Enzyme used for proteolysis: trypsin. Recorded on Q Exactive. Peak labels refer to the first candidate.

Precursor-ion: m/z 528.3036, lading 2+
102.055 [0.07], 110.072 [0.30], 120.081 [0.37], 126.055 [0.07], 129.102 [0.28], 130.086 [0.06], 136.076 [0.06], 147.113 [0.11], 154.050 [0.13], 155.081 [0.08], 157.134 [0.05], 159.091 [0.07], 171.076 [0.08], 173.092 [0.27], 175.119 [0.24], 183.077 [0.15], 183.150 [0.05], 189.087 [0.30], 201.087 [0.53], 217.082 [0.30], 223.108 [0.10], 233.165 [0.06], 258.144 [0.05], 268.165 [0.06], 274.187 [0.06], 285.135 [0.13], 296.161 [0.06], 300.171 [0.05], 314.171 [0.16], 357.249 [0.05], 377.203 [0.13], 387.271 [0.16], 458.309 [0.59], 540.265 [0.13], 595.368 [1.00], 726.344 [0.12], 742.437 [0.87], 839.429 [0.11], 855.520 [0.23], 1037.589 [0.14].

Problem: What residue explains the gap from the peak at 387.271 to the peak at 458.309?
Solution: Between the peaks lies a gap of 71.038, matching alanine (A), for which the residue mass is 71.037.

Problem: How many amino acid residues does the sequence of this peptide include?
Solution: The peptide has 9 residues.

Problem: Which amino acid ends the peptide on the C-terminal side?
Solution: R, arginine.

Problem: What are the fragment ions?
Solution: 175.119 y1 +R, 274.187 y2 +V, 387.271 y3 +L, 458.309 y4 +A, 595.368 y5 +H, 742.437 y6 +F, 855.520 y7 +I, 201.087 b2 +EA, 314.171 b3 +I, 183.077 b2-H2O, 296.161 b3-H2O, 102.055 a1, 173.092 a2, 285.135 int(FH), 110.072 Imm-H, 120.081 Imm-F

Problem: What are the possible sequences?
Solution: EAIFHALVR, high, 99%

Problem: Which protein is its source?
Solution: Probable sulfate adenylyltransferase (yitA, O06736), residues 261 to 269 (not unique: other genes encoding it, 1).